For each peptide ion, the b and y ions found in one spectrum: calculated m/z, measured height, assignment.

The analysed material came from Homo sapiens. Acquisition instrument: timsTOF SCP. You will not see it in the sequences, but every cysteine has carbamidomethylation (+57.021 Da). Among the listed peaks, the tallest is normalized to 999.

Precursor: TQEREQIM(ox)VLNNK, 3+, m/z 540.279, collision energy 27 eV
322.654(568) b5^2 / 488.283(493) y4 / 515.257(787) b4
587.351(678) y5 / 695.361(999) y11^2 / 772.358(698) b6
885.442(746) b7

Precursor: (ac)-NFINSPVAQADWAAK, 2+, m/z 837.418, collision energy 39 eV
289.187(722) y3 / 475.266(753) y4 / 531.256(976) b4
590.293(246) y5 / 661.330(999) y6 / 789.389(692) y7
814.409(369) b7 / 860.426(507) y8 / 885.446(415) b8
1013.505(630) b9 / 1199.569(369) b11

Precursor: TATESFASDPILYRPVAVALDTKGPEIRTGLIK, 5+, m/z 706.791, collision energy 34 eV
400.771(999) y7^2 / 403.182(581) b4 / 513.819(999) y9^2
531.350(595) y5 / 542.330(931) y10^2 / 656.901(630) y12^2
708.320(643) b7 / 910.465(602) b17^2 / 1026.631(424) y9

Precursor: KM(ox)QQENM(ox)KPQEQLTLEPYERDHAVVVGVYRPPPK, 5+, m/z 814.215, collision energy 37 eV
438.271(999) y4 / 506.801(700) y9^2 / 525.739(589) b8^2
556.335(802) y10^2 / 594.372(606) y5 / 757.436(760) y6
913.525(376) y8 / 1012.594(85) y9 / 1111.662(427) y10

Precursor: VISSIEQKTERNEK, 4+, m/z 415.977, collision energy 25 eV
388.698(363) y6^2 / 452.746(636) y7^2 / 516.775(795) y8^2
546.299(318) y4 / 581.297(651) y9^2 / 636.351(394) b11^2
637.839(795) y10^2 / 675.342(818) y5 / 681.355(999) y11^2
724.871(636) y12^2 / 776.390(545) y6 / 904.485(416) y7
1032.543(340) y8

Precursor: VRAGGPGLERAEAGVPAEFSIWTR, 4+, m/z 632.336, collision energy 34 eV
256.177(154) b2 / 276.167(161) y2 / 327.214(244) b3
331.685(256) y5^2 / 384.235(154) b4 / 405.219(240) y6^2
441.257(224) b5 / 462.246(824) y3 / 469.740(200) y7^2
497.283(209) b10^2 / 505.259(209) y8^2 / 532.802(200) b11^2
553.785(403) y9^2 / 575.330(245) y4 / 595.331(112) b7
597.323(394) b12^2 / 603.319(175) y10^2 / 632.841(177) b13^2
661.352(617) b14^2 / 662.362(443) y5 / 708.415(154) b8
710.886(999) b15^2 / 759.413(154) b16^2 / 794.931(231) b17^2
809.430(666) y6 / 837.458(37) b9 / 845.439(137) y15^2
859.453(454) b18^2 / 932.987(140) b19^2 / 938.473(126) y7
976.503(147) b20^2 / 1009.510(98) y8 / 1033.045(170) b21^2
1064.596(37) b11 / 1106.563(16) y9

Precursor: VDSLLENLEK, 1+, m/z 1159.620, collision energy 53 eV
302.135(823) b3 / 503.282(846) y4 / 632.325(776) y5
745.409(999) y6 / 771.388(858) b7 / 884.472(552) b8
945.525(599) y8 / 1013.515(705) b9

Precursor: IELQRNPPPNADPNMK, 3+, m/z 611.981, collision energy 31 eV
243.134(312) b2 / 278.153(193) y2 / 356.218(33) b3
377.714(443) b6^2 / 392.196(251) y3 / 426.240(490) b7^2
443.708(487) y8^2 / 474.767(425) b8^2 / 484.277(265) b4
489.249(999) y4 / 492.234(632) y9^2 / 540.761(243) y10^2
604.276(214) y5 / 640.378(247) b5 / 675.313(418) y6
675.833(429) y12^2 / 739.862(440) y13^2 / 754.421(984) b6
789.356(189) y7 / 796.404(534) y14^2 / 851.473(309) b7
860.925(487) y15^2 / 886.409(596) y8 / 983.461(276) y9
1080.514(233) y10

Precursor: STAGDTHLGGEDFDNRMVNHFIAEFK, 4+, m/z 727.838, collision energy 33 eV
260.124(341) b3 / 294.181(964) y2 / 317.146(758) b4
377.710(664) y6^2 / 423.224(270) y3 / 432.173(664) b5
446.240(711) y7^2 / 494.261(999) y4 / 503.261(699) y8^2
533.220(494) b6 / 607.345(858) y5 / 670.279(635) b7
702.289(746) b14^2 / 753.388(394) y12^2 / 754.413(694) y6
783.363(370) b8 / 837.361(588) b16^2 / 840.385(323) b9
884.435(934) y14^2 / 891.472(264) y7 / 897.406(335) b10
941.949(552) y15^2 / 1005.515(570) y8 / 1009.437(576) b19^2
1034.981(247) y17^2 / 1063.492(552) y18^2 / 1077.967(488) b20^2
1120.034(552) y19^2 / 1141.476(417) b12 / 1188.563(517) y20^2

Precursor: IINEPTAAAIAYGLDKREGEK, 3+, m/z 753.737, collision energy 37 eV
227.175(126) b2 / 333.177(137) y3 / 341.218(362) b3
373.711(110) y6^2 / 462.219(59) y4 / 470.261(409) b4
487.767(27) y8^2 / 516.278(198) y9^2 / 567.314(181) b5
597.809(112) y10^2 / 618.321(207) y5 / 633.328(70) y11^2
689.870(169) y12^2 / 725.388(258) y13^2 / 739.398(130) b7
746.416(144) y6 / 760.907(164) y14^2 / 796.426(195) y15^2
810.436(104) b8 / 821.446(117) b16^2 / 846.949(200) y16^2
861.442(58) y7 / 881.473(108) b9 / 895.476(999) y17^2
899.497(50) b17^2 / 959.997(218) y18^2 / 974.527(74) y8
1017.019(202) y19^2 / 1031.548(139) y9 / 1073.561(136) y20^2
1194.611(36) y10 / 1265.648(62) y11 / 1378.733(73) y12
1449.770(157) y13

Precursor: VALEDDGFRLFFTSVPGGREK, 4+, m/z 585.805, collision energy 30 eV
322.180(849) y6^2 / 489.278(328) y4 / 546.299(842) y5
643.352(999) y6 / 829.453(578) y8 / 906.973(742) y16^2
964.487(564) y17^2 / 1029.008(735) y18^2